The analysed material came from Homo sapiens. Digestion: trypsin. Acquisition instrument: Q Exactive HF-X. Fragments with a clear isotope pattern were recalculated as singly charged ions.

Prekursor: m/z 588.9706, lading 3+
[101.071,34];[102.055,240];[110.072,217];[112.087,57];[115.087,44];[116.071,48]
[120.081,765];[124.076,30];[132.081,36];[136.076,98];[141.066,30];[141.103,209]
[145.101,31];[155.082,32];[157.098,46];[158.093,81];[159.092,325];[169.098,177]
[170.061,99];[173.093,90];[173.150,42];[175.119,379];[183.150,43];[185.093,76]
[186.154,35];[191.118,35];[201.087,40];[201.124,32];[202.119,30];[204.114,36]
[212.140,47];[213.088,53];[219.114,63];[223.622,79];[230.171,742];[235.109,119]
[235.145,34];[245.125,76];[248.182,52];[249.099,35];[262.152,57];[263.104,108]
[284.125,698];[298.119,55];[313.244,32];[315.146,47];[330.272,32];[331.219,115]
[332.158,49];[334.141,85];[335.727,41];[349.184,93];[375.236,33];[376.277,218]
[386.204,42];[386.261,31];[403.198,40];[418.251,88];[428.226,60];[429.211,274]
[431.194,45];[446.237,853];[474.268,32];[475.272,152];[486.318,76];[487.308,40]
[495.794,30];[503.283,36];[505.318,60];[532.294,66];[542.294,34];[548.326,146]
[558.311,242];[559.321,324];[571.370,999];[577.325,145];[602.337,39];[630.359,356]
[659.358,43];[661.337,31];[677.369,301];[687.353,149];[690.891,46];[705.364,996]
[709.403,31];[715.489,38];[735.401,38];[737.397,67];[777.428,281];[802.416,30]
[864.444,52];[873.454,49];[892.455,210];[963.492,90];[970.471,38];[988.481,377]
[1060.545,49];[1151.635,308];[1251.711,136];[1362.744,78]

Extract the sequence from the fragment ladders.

The precursor m/z of 588.9706 at charge 3+ translates to a neutral mass of 1763.890 Da.

Starting from water plus a proton (19.018), the y series reads from the C-terminus:
y1 175.119: +156.101 = R
y2 262.152: +87.033 = S
y3 349.184: +87.032 = S
y4 446.237: +97.053 = P
y5 559.321: +113.084 = L/I
y6 630.359: +71.038 = A
y7 777.428: +147.069 = F
y8 892.455: +115.027 = D
y9 963.492: +71.037 = A
y10 1060.545: +97.053 = P
What remains between the final y ion and the whole peptide (MH+)? 704.35 = a gap that this step does not resolve

Start at 1.007 (a proton) and follow the b series from the N-terminus:
b1 331.219: +330.212 = T with the terminal +229.16
b2 418.251: +87.032 = S
b3 475.272: +57.021 = G
b5 705.364: +230.092 = a gap that may be E + T, or M + V (this step gives no order)
b6 802.416: +97.052 = P
b7 873.454: +71.038 = A
b8 988.481: +115.027 = D

The steps fix (tmt)-TSG<230.092>PADFALPSSR, where a mass stands for residues that they leave open. L = Leu or Ile.

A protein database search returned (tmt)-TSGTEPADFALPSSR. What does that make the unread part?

TE weighs 230.090, for the gap of 230.092.
Whole peptide: calculated 1763.889 Da, measured 1763.890.

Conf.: near certain
Ions assigned: imm(E) 102.055; imm(R-NH3) 112.087; imm(F) 120.081; PA-CO internal 141.103; PS-CO internal 157.098; y(1)-NH3 158.093; PA internal 169.098; y(1) 175.119; PS internal 185.093; FA-CO internal 191.118; FA internal 219.114; y(4)^2 223.622; tag ion 230.171; DF-CO internal 235.109; y(2)-NH3 245.125; y(2) 262.152; DF internal 263.104; PAD internal 284.125; b(1) 331.219; y(3)-NH3 332.158; ADF internal 334.141; y(3) 349.184; b(2) 418.251; y(4)-H2O 428.226; y(4)-NH3 429.211; PADF internal 431.194; y(4) 446.237; b(3) 475.272; y(5)-NH3 542.294; b(4)-H2O 558.311; y(5) 559.321; y(6) 630.359; a(5) 677.369; b(5)-H2O 687.353; b(5) 705.364; y(7) 777.428; b(6) 802.416; b(7) 873.454; y(8) 892.455; y(9) 963.492; b(8)-H2O 970.471; b(8) 988.481; y(10) 1060.545